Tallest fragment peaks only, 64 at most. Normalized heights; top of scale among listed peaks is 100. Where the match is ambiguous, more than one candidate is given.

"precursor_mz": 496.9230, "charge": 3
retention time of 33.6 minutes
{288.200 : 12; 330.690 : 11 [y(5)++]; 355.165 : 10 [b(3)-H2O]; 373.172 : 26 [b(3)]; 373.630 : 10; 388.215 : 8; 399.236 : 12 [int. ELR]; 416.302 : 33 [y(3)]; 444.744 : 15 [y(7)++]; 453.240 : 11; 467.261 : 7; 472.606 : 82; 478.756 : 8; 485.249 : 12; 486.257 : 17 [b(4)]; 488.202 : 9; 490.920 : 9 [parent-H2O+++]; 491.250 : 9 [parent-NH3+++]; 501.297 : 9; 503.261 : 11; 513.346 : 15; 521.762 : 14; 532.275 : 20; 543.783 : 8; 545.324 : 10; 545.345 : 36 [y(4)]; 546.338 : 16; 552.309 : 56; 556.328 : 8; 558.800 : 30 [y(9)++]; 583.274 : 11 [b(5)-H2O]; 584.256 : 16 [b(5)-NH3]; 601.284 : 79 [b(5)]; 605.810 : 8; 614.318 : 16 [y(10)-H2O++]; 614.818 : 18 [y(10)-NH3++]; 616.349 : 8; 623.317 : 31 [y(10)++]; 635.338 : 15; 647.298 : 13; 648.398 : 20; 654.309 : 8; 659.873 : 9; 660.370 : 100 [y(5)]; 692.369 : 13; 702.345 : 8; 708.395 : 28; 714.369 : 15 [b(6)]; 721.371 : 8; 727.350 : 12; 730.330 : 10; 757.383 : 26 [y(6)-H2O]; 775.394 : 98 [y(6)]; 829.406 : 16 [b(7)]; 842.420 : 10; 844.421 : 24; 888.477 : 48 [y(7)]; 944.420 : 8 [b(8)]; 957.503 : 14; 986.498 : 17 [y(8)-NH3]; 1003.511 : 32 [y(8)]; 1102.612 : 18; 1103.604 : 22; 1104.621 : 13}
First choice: DKEIDLDDELRK
How sure: very strong, 99%
PTMs: none
Molecular formula: C62H105N17O25
Calculated monoisotopic mass: 1487.7468 Da
Matched intensity: 56%
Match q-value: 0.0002

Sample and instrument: Source organism: Adineta vaga. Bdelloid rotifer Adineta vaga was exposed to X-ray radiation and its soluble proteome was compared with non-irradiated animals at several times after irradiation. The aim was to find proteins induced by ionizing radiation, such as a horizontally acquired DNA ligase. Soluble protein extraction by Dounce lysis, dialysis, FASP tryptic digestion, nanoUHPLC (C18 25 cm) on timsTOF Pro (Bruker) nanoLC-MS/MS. Conditions of this sample: material: whole animal soluble protein extract. Peptides were produced with trypsin as the protease. Instrument of acquisition: timsTOF Pro.